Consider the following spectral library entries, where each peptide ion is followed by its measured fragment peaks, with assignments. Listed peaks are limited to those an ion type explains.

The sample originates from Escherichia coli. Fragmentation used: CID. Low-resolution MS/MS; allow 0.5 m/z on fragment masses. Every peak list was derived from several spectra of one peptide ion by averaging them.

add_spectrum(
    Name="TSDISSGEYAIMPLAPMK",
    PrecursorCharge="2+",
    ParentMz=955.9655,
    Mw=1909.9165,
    msms={375.20: (26.9, "y3"), 446.20: (12.1, "y4"), 656.30: (100.0, "y6"), 657.40: (28.1, "y6 iso1"), 777.20: (7.9, "b8"), 787.40: (84.6, "y7"), 788.50: (30.9, "y7 iso1"), 900.60: (24.8, "y8"), 901.60: (18.4, "y8 iso1"), 922.50: (8.7, "b9-H2O"), 971.60: (10.6, "y9"), 993.40: (7.0, "b10-H2O"), 1011.50: (14.9, "b10"), 1106.40: (16.8, "b11-H2O"), 1107.40: (9.2, "b11-H2O iso1"), 1124.30: (61.4, "b11"), 1125.50: (21.6, "b11 iso1"), 1134.50: (26.2, "y10"), 1135.60: (21.8, "y10 iso1"), 1237.50: (18.7, "b12-H2O"), 1238.50: (7.5, "b12-H2O iso1"), 1255.30: (46.9, "b12"), 1256.50: (20.7, "b12 iso1"), 1320.50: (8.2, "y12"), 1407.50: (9.2, "y13"), 1494.70: (15.0, "y14"), 1536.40: (49.5, "b15"), 1537.60: (34.2, "b15 iso1")}
)
P(correct): 0.99

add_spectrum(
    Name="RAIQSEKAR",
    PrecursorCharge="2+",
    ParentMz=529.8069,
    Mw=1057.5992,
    msms={341.20: (8.4, "b3"), 374.20: (75.6, "y3"), 375.10: (11.4, "y3 iso1"), 657.40: (21.0, "a6"), 685.30: (100.0, "b6"), 686.40: (33.9, "b6 iso1"), 718.40: (11.3, "y6"), 831.40: (16.1, "y7"), 866.40: (17.6, "b8-H2O"), 884.40: (47.4, "b8"), 902.50: (48.5, "y8")}
)
P(correct): 0.99

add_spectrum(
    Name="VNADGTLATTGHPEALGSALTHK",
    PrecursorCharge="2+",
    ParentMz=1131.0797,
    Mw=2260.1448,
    msms={713.40: (20.1, "y7"), 826.60: (12.9, "y8"), 897.50: (25.0, "y9"), 898.50: (9.2, "y9 iso1"), 931.70: (100.0, "y19++"), 1024.60: (13.2, "y21++"), 1105.60: (50.0, "y11-H2O"), 1106.40: (23.0, "y11-H2O iso1"), 1260.60: (13.6, "y12"), 1317.70: (32.1, "y13"), 1318.60: (22.7, "y13 iso1"), 1364.50: (12.5, "b14"), 1365.60: (10.4, "b14 iso1"), 1418.70: (20.8, "y14"), 1419.70: (17.9, "y14 iso1"), 1519.80: (30.3, "y15"), 1520.70: (27.8, "y15 iso1"), 1548.70: (18.6, "b16"), 1549.70: (13.7, "b16 iso1"), 1590.70: (22.4, "y16"), 1591.80: (22.1, "y16 iso1"), 1977.90: (9.4, "b21")}
)
P(correct): 0.99

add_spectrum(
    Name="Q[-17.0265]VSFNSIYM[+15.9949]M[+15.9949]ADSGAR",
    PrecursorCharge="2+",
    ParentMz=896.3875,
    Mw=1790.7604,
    msms={390.30: (14.0, "y4"), 505.20: (16.2, "y5"), 559.10: (15.0, "b5"), 576.30: (8.0, "y6"), 646.10: (9.8, "b6"), 723.40: (25.0, "y7"), 748.30: (8.0, "y13++"), 791.10: (30.3, "y14++"), 870.30: (49.2, "y8"), 871.30: (9.6, "y8 iso1"), 1033.20: (100.0, "y9"), 1034.20: (45.1, "y9 iso1"), 1146.50: (12.1, "y10"), 1233.40: (24.0, "y11"), 1234.40: (9.9, "y11 iso1"), 1287.40: (9.0, "b11"), 1402.40: (8.0, "b12"), 1489.30: (7.9, "b13")}
)
P(correct): 0.99

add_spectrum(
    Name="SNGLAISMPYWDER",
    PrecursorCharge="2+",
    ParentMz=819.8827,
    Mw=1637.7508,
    msms={304.20: (3.8, "y2"), 425.10: (5.3, "b5-H2O"), 443.30: (2.8, "b5"), 538.30: (7.1, "b6-H2O"), 539.10: (8.7, "b6-NH3"), 556.30: (3.7, "b6"), 605.40: (3.7, "y4"), 625.30: (5.1, "b7-H2O"), 626.30: (8.1, "b7-NH3"), 643.30: (12.4, "b7"), 644.40: (3.2, "b7 iso1"), 719.40: (2.7, "y12++"), 756.20: (13.7, "b8-H2O"), 774.20: (10.0, "b8"), 775.20: (2.7, "b8 iso1"), 865.20: (100.0, "y6"), 866.30: (28.6, "y6 iso1"), 996.40: (35.0, "y7"), 997.40: (10.1, "y7 iso1"), 1083.40: (82.7, "y8"), 1084.50: (27.3, "y8 iso1"), 1196.50: (17.9, "y9"), 1197.50: (7.6, "y9 iso1"), 1267.60: (16.9, "y10"), 1268.50: (6.0, "y10 iso1")}
)
P(correct): 0.99